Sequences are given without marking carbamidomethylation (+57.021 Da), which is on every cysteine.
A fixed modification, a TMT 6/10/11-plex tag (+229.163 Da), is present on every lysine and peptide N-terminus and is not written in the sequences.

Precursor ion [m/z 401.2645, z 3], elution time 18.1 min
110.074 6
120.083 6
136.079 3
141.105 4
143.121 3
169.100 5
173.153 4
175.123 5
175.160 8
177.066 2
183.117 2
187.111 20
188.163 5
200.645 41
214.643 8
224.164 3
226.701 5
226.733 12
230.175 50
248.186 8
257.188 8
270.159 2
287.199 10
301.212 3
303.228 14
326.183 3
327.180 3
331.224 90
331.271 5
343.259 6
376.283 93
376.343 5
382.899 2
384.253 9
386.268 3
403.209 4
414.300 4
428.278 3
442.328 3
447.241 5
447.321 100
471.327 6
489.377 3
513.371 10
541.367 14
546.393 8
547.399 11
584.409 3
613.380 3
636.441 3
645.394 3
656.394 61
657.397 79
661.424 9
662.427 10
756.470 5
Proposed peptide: TPIDVAK - 99%
Monoisotopic mass: 1200.7484 Da; Explained intensity: 57%; Cleavages seen: 6 of 6; Measured neutral mass: 1200.772 Da; Residues the ladder does not order: none
Labelled peaks: {"y(1)": 376.283, "y(2)": 447.321, "y(2)(2+)": 224.164, "y(3)": 546.393, "y(4)": 661.424, "b(1)": 331.224, "b(2)": 428.278, "b(3)": 541.367, "b(4)": 656.394, "a(1)": 303.228, "a(3)": 513.371, "int. PID": 326.183, "intact tag": 230.175}

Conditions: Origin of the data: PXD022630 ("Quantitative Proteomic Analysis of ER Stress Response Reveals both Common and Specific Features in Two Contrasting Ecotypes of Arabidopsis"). The origin of the sample is Arabidopsis thaliana. Experimental condition: material: whole seedlings. Proteins were digested with trypsin. MS/MS on Q Exactive, fragmentation by HCD.